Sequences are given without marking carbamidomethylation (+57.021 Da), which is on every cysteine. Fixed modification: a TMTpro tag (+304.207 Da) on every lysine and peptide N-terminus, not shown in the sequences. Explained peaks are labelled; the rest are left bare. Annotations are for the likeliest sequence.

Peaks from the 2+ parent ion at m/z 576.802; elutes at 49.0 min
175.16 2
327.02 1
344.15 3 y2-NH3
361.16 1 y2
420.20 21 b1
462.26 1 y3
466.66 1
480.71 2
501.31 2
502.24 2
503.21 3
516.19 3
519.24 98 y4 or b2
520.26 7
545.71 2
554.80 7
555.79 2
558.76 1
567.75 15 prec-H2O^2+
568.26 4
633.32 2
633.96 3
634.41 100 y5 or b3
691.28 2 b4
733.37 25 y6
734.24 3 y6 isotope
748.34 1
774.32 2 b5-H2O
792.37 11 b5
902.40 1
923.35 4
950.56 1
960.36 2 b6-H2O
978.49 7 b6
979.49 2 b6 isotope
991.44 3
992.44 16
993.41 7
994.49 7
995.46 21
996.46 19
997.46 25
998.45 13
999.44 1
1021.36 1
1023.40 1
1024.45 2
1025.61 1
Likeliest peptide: DVDGTWR
Match confidence: near certain
PTMs: only the fixed ones
Formula: C44[13C]7H78N12[15N]2O16
Theoretical neutral mass: 1151.5896 Da
Share of listed intensity explained: 64%

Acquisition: The analysed material came from Streptomyces formicae. Sample conditions: material: whole-cell biomass; medium: SFM agar; time: 5 days growth. Digested with trypsin. Mass spectrometer Orbitrap Eclipse, fragmentation CID. The fragment scans are low resolution (about ±0.5 m/z).